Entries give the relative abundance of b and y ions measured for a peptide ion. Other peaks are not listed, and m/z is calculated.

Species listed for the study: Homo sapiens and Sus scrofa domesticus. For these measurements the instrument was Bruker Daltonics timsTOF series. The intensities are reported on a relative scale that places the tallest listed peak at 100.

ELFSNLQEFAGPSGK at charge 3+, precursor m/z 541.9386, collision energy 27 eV
258.6425  8.6 y6^2
388.2191  56.2 y4
445.2405  56.2 y5
516.2776  100.0 y6
591.2773  62.5 b5
663.3461  32.0 y7
704.3614  51.6 b6
792.3887  64.8 y8
920.4472  61.7 y9
961.4625  39.1 b8
1147.5742  25.0 y11

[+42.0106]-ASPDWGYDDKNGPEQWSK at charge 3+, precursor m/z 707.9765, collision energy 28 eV
413.1667  34.4 b4
594.7858  10.0 y10^2
599.2460  35.5 b5
762.3417  62.2 y13^2
774.3781  74.5 y6
831.3995  98.9 y7
855.3813  66.7 y14^2
945.4424  58.9 y8
961.4212  100.0 y16^2
1004.9372  54.4 y17^2
1073.5375  50.0 y9

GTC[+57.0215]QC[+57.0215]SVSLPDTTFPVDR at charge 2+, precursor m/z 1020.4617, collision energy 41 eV
447.1656  90.1 b4
486.2671  93.7 y4
607.1963  90.1 b5
633.3355  59.5 y5
694.2283  54.1 b6
734.3832  28.8 y6
793.2968  42.3 b7
835.4308  54.1 y7
880.3287  9.9 b8
993.4128  9.0 b9
1047.5105  100.0 y9
1160.5946  20.7 y10
1247.6266  48.7 y11
1346.6951  39.6 y12
1433.7271  46.9 y13

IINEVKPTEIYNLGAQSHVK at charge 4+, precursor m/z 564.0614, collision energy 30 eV
341.2183  100.0 b3
383.2401  79.5 y3
470.2722  39.8 y4
558.7935  73.9 y10^2
569.3293  23.9 b5
598.3307  71.6 y5
669.3679  62.5 y6
707.8824  62.5 b12^2
726.3893  95.5 y7
778.9070  56.8 y14^2
839.4734  75.0 y8
892.4887  63.6 y16^2
953.5163  51.1 y9
1024.5674  65.9 b9
1137.6514  65.9 b10

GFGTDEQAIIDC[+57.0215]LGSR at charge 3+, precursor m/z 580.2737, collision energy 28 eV
319.1725  66.7 y3
363.1663  88.9 b4
432.2565  100.0 y4
467.2448  65.4 y8^2
478.1932  40.7 b5
502.7633  76.6 y9^2
592.2872  67.9 y5
707.3141  100.0 y6
735.2944  86.4 b7
806.3315  87.6 b8
820.3982  100.0 y7
919.4156  74.1 b9
933.4822  24.7 y8
1032.4996  61.7 b10

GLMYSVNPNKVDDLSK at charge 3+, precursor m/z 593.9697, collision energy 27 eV
234.1448  5.7 y2
302.1533  8.3 b3
347.2289  5.6 y3
402.7267  3.8 y7^2
459.7482  2.6 y8^2
462.2558  8.5 y4
465.2166  5.0 b4
508.2746  9.5 y9^2
552.2487  2.7 b5
552.7789  4.4 b10^2
565.2960  30.2 y10^2
577.2828  13.7 y5
614.8303  17.9 y11^2
651.3171  4.4 b6
658.3463  82.2 y12^2
676.3512  7.5 y6
717.3401  1.1 b13^2
739.8779  100.0 y13^2
765.3600  0.7 b7
773.8821  1.5 b14^2
804.4462  5.0 y7
805.3981  69.0 y14^2
862.4128  1.7 b8
918.4891  4.9 y8
976.4557  1.5 b9
1015.5419  14.6 y9
1129.5847  3.1 y10
1228.6532  2.1 y11
1315.6852  0.7 y12

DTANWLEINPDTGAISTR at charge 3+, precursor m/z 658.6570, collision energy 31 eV
288.1190  63.5 b3
363.1987  87.5 y3
459.2380  95.8 y9^2
476.2827  20.8 y4
516.2595  85.4 y10^2
588.2413  54.2 b5
604.3413  62.5 y6
701.3253  21.9 b6
705.3890  79.1 y7
820.4159  100.0 y8
830.3679  67.7 b7
917.4687  98.9 y9
943.4520  64.6 b8
1031.5116  37.5 y10
1144.5957  52.1 y11

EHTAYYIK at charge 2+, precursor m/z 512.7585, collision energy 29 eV
423.2602  61.9 y3
586.3235  35.7 y4
602.2569  19.8 b5
657.3607  59.5 y5
758.4083  100.0 y6
765.3203  33.3 b6
878.4043  28.6 b7

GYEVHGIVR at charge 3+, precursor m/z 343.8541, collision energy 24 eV
291.1795  67.7 y5^2
340.7137  19.5 y6^2
387.2714  24.7 y3
405.2350  23.3 y7^2
444.2929  100.0 y4
581.3518  46.9 y5
680.4202  17.0 y6